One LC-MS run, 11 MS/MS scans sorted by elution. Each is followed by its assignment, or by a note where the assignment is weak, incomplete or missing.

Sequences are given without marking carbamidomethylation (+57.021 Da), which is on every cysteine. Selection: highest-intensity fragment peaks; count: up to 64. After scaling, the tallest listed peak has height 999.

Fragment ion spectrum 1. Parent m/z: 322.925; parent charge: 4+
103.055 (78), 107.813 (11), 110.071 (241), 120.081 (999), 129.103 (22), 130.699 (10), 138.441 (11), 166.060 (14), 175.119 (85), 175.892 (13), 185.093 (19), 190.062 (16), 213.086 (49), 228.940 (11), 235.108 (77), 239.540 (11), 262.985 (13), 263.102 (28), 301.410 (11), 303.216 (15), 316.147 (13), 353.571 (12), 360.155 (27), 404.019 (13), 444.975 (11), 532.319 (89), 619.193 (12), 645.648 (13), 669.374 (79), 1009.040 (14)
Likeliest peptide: FPDFIHTQKR
P(correct): 99%
Matched peaks: 110.071 imm(H) | 120.081 imm(F) | 175.119 y1 | 185.093 internal PD-CO | 213.086 internal PD | 235.108 internal DF-CO | 263.102 internal DF | 303.216 y2 | 360.155 b3 | 532.319 y4 | 669.374 y5

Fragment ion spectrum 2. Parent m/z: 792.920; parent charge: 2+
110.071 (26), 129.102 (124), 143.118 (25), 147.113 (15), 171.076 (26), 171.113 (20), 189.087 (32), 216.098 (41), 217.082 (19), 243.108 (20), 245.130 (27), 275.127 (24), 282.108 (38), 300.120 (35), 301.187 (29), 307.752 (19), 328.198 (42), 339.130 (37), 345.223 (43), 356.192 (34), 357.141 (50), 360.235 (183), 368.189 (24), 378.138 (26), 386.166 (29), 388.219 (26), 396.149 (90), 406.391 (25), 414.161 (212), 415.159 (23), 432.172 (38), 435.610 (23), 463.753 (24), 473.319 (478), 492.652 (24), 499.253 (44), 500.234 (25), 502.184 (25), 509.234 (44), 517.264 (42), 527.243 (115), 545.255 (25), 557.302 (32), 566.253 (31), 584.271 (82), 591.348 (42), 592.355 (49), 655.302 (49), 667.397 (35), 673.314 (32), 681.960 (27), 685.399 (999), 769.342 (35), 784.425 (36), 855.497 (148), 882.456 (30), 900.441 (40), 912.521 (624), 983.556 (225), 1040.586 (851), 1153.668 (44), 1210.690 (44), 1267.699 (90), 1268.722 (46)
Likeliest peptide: ESTGGLGAGGIPDIGRK
P(correct): 99%
Matched peaks: 129.102 y1-H2O | 143.118 internal GL-CO | 147.113 y1 | 171.113 internal GL | 189.087 a2 | 216.098 internal TGG | 217.082 b2 | 243.108 internal GAGG | 300.120 b3-H2O | 357.141 b4-H2O | 360.235 y3 | 414.161 b5-H2O | 432.172 b5 | 473.319 y4 | 517.264 a6 | 527.243 b6-H2O | 545.255 b6 | 584.271 b7-H2O | 655.302 b8-H2O | 673.314 b8 | 685.399 y6 | 769.342 b10-H2O | 855.497 y8 | 900.441 b11 | 912.521 y9 | 983.556 y10 | 1040.586 y11 | 1153.668 y12 | 1210.690 y13 | 1267.699 y14

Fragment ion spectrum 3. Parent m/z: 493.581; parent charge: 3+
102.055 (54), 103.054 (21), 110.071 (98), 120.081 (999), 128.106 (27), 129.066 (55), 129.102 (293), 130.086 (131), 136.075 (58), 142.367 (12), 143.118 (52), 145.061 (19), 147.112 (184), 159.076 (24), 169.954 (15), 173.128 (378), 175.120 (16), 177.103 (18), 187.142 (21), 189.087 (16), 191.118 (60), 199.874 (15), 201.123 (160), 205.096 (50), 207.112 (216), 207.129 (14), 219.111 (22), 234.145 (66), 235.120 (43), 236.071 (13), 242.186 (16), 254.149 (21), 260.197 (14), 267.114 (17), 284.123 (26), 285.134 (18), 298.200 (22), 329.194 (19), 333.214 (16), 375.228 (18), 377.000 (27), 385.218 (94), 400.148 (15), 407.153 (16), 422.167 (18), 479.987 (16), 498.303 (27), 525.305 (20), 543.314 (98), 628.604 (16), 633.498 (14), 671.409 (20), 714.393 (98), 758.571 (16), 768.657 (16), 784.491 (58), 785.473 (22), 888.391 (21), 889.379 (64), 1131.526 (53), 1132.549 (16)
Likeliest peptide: ISFGSDSAPHFVSK
P(correct): 90%
Matched peaks: 110.071 imm(H) | 120.081 imm(F) | 129.102 y1-H2O | 130.086 y1-NH3 | 145.061 internal GS | 147.112 y1 | 159.076 internal SA | 173.128 a2 | 177.103 internal FG-CO | 201.123 b2 | 205.096 internal FG | 234.145 y2 | 235.120 internal PH | 285.134 internal HF | 333.214 y3 | 407.153 internal FGSD | 714.393 y6

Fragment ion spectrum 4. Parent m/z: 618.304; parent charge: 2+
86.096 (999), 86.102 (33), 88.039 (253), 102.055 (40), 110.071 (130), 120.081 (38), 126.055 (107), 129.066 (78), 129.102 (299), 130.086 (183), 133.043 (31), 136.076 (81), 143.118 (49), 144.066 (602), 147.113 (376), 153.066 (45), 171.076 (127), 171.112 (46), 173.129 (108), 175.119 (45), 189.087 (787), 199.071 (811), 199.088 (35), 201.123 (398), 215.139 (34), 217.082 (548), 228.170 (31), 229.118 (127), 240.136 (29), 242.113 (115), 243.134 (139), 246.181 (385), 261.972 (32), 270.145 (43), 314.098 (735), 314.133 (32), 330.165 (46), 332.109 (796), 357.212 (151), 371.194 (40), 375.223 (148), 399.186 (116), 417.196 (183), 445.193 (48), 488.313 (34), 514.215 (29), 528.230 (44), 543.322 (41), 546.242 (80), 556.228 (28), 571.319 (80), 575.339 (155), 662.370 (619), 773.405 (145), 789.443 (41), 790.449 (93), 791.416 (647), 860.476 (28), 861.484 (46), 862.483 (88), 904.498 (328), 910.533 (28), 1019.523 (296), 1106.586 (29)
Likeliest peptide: DTDLESSLEVK
P(correct): 99%
Matched peaks: 86.096 imm(L/I) | 88.039 a1 | 102.055 imm(E) | 129.102 y1-H2O | 130.086 y1-NH3 | 147.113 y1 | 173.129 internal SL-CO | 189.087 a2 | 199.071 b2-H2O | 201.123 internal SL | 215.139 internal LE-CO | 217.082 b2 | 228.170 y2-H2O | 229.118 internal DL | 243.134 internal LE | 246.181 y2 | 314.098 b3-H2O | 330.165 internal TDL | 332.109 b3 | 357.212 y3-H2O | 375.223 y3 | 417.196 a4 | 445.193 b4 | 488.313 y4 | 556.228 b5-H2O | 575.339 y5 | 662.370 y6 | 773.405 y7-H2O | 791.416 y7 | 904.498 y8 | 1019.523 y9

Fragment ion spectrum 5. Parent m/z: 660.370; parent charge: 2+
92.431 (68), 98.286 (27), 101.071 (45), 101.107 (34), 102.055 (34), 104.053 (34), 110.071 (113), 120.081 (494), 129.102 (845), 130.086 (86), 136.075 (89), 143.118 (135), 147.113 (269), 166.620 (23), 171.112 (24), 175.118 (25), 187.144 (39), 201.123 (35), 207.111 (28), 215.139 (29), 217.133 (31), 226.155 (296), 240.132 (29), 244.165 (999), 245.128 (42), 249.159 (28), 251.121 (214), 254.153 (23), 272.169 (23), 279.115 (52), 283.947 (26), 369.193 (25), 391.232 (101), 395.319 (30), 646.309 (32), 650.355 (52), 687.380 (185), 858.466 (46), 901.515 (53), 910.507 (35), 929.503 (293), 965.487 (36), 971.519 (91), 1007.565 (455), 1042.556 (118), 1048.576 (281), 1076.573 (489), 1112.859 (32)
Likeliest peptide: SSSIRDVIAFPK
P(correct): 90%
Matched peaks: 101.107 imm(K) | 120.081 imm(F) | 129.102 y1-H2O | 130.086 y1-NH3 | 147.113 y1 | 201.123 internal SI | 217.133 internal FP-CO | 226.155 y2-H2O | 244.165 y2 | 245.128 internal FP | 391.232 y3 | 646.309 b6 | 858.466 b8 | 901.515 a9 | 929.503 b9 | 1048.576 a10 | 1076.573 b10

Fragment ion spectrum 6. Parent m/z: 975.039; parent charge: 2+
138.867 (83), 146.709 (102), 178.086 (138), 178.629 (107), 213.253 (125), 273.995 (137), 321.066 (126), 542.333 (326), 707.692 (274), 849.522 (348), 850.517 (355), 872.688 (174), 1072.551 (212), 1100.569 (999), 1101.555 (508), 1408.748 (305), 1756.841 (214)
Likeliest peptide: SVLERESEGIPPLPLNAK
P(correct): 60%
Matched peaks: 542.333 y5 | 849.522 y8 | 1100.569 b10

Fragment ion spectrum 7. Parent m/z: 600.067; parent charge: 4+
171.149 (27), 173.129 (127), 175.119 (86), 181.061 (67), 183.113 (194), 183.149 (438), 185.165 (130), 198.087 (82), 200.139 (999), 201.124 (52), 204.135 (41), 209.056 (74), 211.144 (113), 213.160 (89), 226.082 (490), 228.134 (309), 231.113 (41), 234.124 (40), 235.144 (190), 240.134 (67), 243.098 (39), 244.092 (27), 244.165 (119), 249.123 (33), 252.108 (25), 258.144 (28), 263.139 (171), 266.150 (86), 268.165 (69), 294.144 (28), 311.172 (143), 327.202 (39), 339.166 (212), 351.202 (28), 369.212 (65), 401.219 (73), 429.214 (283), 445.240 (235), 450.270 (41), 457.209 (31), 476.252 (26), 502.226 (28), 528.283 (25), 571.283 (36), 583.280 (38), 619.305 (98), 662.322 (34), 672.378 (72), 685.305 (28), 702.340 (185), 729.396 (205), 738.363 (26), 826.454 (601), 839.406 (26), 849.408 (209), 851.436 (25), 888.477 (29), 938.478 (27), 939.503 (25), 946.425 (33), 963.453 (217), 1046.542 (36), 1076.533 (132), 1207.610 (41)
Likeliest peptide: NIPIGTVVHNIEM(ox)HPGAGGQLAR
P(correct): 90%
Matched peaks: 175.119 y1 | 200.139 a2 | 228.134 b2 | 240.134 internal GTV-H2O | 258.144 internal GTV | 268.165 internal PIG | 369.212 internal PIGT | 672.378 y7 | 729.396 y8 | 826.454 y9 | 1046.542 y11-CH4SO

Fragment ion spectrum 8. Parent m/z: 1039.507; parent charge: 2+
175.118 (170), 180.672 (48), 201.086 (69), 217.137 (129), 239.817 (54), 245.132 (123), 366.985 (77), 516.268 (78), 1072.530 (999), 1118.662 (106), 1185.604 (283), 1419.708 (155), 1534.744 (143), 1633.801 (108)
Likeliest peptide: LMAEVDAYIPTPERDTEK
P(correct): 90%
Matched peaks: 201.086 internal AE | 217.137 a2 | 245.132 b2 | 1072.530 y9 | 1185.604 y10 | 1419.708 y12 | 1534.744 y13 | 1633.801 y14

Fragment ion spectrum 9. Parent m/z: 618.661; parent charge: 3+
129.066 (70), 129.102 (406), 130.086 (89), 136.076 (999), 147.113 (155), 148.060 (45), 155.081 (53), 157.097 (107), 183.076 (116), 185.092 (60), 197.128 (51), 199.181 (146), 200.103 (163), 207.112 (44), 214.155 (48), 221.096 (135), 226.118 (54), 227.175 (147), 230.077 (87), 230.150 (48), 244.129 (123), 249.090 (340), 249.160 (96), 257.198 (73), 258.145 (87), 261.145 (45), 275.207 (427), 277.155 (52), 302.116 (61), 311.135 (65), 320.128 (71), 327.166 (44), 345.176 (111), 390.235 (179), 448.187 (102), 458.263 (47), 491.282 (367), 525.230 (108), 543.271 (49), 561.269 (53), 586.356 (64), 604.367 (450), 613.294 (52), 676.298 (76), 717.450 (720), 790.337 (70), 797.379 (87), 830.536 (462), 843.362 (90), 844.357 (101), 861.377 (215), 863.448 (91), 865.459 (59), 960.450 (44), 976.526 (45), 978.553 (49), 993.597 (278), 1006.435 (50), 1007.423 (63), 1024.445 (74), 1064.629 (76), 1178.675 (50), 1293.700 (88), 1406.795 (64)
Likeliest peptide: M(ox)TAQLDNAYILLTDKK
P(correct): 99%
Matched peaks: 129.102 y1-H2O | 130.086 y1-NH3 | 136.076 imm(Y) | 147.113 y1 | 185.092 b2-CH4SO | 199.181 internal IL-CO | 200.103 internal AQ | 221.096 a2 | 227.175 internal IL | 230.077 internal DN | 244.129 internal DK | 249.090 b2 | 249.160 internal YI-CO | 257.198 y2-H2O | 275.207 y2 | 277.155 internal YI | 302.116 b3-H2O | 320.128 b3 | 327.166 internal TDK-H2O | 345.176 internal TDK | 390.235 y3 | 448.187 b4 | 458.263 internal LTDK | 491.282 y4 | 561.269 b5 | 586.356 y5-H2O | 604.367 y5 | 676.298 b6 | 717.450 y6 | 790.337 b7 | 797.379 b8-CH4SO | 830.536 y7 | 843.362 b8-H2O | 844.357 b8-NH3 | 861.377 b8 | 993.597 y8 | 1006.435 b9-H2O | 1007.423 b9-NH3 | 1024.445 b9 | 1064.629 y9 | 1178.675 y10 | 1293.700 y11 | 1406.795 y12

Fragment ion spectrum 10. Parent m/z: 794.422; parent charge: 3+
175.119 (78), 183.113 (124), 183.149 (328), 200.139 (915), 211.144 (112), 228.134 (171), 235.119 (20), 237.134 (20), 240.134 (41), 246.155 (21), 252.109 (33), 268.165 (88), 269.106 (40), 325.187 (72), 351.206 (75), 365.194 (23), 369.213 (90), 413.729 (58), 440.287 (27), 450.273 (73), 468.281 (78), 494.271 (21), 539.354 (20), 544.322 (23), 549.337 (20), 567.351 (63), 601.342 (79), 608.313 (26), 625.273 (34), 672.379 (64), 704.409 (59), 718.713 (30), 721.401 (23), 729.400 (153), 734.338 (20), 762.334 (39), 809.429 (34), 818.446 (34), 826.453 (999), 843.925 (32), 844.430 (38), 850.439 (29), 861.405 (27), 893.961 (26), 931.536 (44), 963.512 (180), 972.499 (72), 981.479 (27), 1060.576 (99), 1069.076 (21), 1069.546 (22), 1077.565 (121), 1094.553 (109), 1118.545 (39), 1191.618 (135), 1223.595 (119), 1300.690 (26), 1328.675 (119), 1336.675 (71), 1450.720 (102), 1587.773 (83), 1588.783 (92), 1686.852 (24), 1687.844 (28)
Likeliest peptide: NIPIGTVVHNIEMHPGAGGQLAR
P(correct): 99%
Matched peaks: 175.119 y1 | 183.149 internal IP-CO | 200.139 a2 | 211.144 internal IP | 228.134 b2 | 235.119 internal HP | 237.134 internal VH | 246.155 y2 | 252.109 internal HN | 268.165 internal PIG | 269.106 internal MH | 325.187 b3 | 365.194 internal HNI | 369.213 internal PIGT | 413.729 y9^2 | 468.281 internal PIGTV | 544.322 y5 | 567.351 internal PIGTVV | 601.342 y6 | 672.379 y7 | 718.713 y21^3 | 729.400 y8 | 809.429 y9-NH3 | 826.453 y9 | 843.925 y16^2 | 844.430 y16^2 isotope | 931.536 b9 | 963.512 y10 | 972.499 y19^2 | 1077.565 y21^2 | 1094.553 y11 | 1223.595 y12 | 1336.675 y13 | 1450.720 y14 | 1587.773 y15 | 1588.783 y15 isotope | 1686.852 y16 | 1687.844 y16 isotope

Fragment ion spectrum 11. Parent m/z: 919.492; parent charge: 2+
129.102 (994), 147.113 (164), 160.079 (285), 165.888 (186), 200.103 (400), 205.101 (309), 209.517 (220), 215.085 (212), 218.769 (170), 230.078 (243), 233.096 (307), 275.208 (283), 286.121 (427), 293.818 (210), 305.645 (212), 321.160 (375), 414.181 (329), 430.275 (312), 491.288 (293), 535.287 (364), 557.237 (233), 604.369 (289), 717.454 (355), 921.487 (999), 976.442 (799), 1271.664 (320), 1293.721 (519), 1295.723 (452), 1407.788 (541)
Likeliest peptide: MTAQLDNAYILLTDKK
P(correct): 90%
Matched peaks: 129.102 y1-H2O | 147.113 y1 | 205.101 a2 | 215.085 b2-H2O | 233.096 b2 | 275.208 y2 | 286.121 b3-H2O | 414.181 b4-H2O | 491.288 y4 | 604.369 y5 | 717.454 y6 | 1293.721 y11

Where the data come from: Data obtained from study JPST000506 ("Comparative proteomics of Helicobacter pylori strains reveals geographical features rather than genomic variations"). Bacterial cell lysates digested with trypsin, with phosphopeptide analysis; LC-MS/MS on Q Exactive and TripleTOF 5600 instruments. Conditions of this sample: organism: Helicobacter pylori. Proteins were digested with trypsin.